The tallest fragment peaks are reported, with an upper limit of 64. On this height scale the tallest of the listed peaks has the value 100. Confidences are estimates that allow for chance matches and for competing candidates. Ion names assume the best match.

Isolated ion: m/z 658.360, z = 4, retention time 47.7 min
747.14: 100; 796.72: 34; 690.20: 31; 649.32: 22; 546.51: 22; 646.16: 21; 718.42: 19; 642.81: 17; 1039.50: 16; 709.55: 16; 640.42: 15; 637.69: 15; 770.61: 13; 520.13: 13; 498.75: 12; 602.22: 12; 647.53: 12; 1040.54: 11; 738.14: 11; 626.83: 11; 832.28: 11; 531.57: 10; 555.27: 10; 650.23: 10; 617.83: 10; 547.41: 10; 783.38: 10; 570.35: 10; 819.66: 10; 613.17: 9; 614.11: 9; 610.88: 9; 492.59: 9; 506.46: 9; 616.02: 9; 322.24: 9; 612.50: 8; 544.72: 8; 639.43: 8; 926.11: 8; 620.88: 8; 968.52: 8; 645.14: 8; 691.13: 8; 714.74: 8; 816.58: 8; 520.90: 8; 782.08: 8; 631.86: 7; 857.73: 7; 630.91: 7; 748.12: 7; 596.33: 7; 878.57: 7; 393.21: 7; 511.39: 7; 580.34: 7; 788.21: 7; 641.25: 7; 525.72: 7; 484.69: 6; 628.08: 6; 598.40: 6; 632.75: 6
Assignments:
b3: 322.24
b4: 393.21
b5: 506.46
y15^3: 531.57
y10^2: 546.51
y16^3: 555.27
y5-17: 580.34
y11^2: 610.88
b12^2: 626.83
y13^2: 690.20
y14^2: 747.14
b15^2 or y22^3: 770.61
y15^2: 796.72
b24^3: 819.66
y16^2: 832.28
y8: 878.57
b9: 968.52
b10: 1039.50
b10 iso1: 1040.54
Call: AIHALFEGEAVNASEGRPALHTALR, very high
Cleavages seen: 11 of 24
Observed mass: 2629.411 Da

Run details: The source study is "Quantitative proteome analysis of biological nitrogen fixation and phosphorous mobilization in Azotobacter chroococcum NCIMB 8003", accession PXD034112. Digest: trypsin. Instrument and fragmentation method: Orbitrap Fusion, CID. Fragment m/z values are accurate only to about 0.5.